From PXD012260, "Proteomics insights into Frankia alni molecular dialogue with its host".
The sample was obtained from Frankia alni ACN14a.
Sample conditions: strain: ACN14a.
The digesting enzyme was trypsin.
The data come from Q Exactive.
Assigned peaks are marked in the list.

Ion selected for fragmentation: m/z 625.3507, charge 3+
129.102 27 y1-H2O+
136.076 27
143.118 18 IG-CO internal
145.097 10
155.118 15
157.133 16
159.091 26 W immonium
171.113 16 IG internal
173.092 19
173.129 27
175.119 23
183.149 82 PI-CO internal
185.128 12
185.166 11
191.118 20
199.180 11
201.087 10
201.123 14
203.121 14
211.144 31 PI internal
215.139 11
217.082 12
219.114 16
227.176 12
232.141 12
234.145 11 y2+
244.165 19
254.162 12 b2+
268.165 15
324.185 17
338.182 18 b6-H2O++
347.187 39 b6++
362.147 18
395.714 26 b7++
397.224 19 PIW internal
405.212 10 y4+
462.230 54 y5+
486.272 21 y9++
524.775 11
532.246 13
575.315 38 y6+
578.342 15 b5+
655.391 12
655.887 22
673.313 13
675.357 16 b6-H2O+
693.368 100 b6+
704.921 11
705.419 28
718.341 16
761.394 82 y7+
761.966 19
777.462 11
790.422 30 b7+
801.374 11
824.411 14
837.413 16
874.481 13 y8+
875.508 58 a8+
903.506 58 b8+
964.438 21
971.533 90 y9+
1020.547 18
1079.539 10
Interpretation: PRPVQDPIPIWIGGNSK
Match confidence: 99%
Alternatives: none in contention
Modified residues: none; Formula: C86H136N24O23; Monoisotopic mass: 1873.0210 Da; Error: +4.9 ppm; Intensity explained: 60%; Species: Frankia alni